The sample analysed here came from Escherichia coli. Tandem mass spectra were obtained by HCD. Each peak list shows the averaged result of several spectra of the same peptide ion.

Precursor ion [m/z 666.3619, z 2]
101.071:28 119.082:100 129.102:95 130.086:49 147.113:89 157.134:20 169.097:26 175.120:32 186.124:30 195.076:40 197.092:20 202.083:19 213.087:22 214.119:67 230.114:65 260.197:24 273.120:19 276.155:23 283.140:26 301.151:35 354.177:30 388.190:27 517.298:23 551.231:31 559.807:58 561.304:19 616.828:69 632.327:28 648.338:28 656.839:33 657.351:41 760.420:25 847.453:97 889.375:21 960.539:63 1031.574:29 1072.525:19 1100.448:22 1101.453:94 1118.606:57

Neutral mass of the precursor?
The value is 1330.709 Da, the product of (m/z − 1.00728) and 2.

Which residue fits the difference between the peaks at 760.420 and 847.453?
Peak-to-peak difference 87.033; matches serine (S), residue mass 87.032.

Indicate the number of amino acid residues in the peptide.
The peptide has 12 residues.

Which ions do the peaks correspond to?
147.113: y1 +K, 260.197: y2 +I, 517.298: y4 +EQ, 632.327: y5 +D, 760.420: y6 +K, 847.453: y7 +S, 960.539: y8 +L, 1031.574: y9 +A, 1118.606: y10 +S, 559.807: y10²⁺, 616.828: y11²⁺ +N, 214.119: b2 +VN, 301.151: b3 +S, 1072.525: b10, 129.102: y1-H2O, 130.086: y1-NH3, 197.092: b2-NH3, 283.140: b3-H2O, 354.177: b4-H2O, 186.124: a2, 657.351: prec-H2O²⁺, 202.083: internal NS, 273.120: internal NSA, 101.071: imm Q

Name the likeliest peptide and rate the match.
VNSALSKDEQIK (prob. 99%)